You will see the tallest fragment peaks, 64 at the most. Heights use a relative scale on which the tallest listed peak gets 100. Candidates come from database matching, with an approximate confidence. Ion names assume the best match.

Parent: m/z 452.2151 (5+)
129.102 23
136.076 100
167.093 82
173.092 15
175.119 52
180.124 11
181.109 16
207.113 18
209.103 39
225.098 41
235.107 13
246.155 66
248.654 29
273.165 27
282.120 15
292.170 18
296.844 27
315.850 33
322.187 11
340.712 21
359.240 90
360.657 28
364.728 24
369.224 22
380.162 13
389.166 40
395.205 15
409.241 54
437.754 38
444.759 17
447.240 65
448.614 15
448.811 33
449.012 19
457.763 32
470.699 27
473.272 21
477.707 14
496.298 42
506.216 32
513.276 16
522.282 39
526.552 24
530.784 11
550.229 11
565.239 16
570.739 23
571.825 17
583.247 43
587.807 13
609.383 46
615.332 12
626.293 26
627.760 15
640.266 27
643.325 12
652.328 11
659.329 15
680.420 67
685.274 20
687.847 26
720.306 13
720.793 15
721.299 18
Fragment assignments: 136.076 = Y immonium, 359.240 = y3, 680.420 = y6, 246.155 = y2, 409.241 = y7^2, 175.119 = y1, 609.383 = y5, 583.247 = b6, 496.298 = y4, 225.098 = b2, 209.103 = internal AH, 448.811 = precursor-17^5, 248.654 = y4^2, 360.657 = b7^2, 296.844 = y8^3, 273.165 = y7^3, 626.293 = y16^3, 687.847 = y12^2, 526.552 = b14^3, 340.712 = y6^2, 685.274 = b12^2, 449.012 = precursor-17^5 M+1, 721.299 = b13^2 M+1, 207.113 = internal YA-28, 444.759 = y8^2, 565.239 = b6-18, 181.109 = internal AH-28, 282.120 = b3, 448.614 = precursor-18^5, 720.793 = b13^2, 477.707 = b9^2, 235.107 = internal YA, 587.807 = y10^2, 720.306 = b7, 643.325 = y11-18^2, 550.229 = b15^3, 180.124 = y3^2, 652.328 = y11^2, 530.784 = y9^2, 322.187 = internal HAL
Leading candidate: HSGVSDHYAEND[+57.0215]AHALHLAR
Confidence: 45%
Next best: HSGVSDHYAE[+57.0215]NDAHALHLAR (15%); HSGVSDHYAENDAH[+57.0215]ALHLAR (10%)
Measured neutral mass: 2256.039 Da

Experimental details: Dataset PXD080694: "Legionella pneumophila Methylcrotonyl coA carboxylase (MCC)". The study covers Legionella pneumophila subsp. pneumophila and Legionella pneumophila subsp. pneumophila str. Philadelphia 1. Recorded for this sample: strain: Philadelphia 1 (ATCC 33152); extract: StrepXT affinity purification, SDS-PAGE gel band. The proteins were cleaved with trypsin. The experiment used Orbitrap Exploris 240 as its mass spectrometer.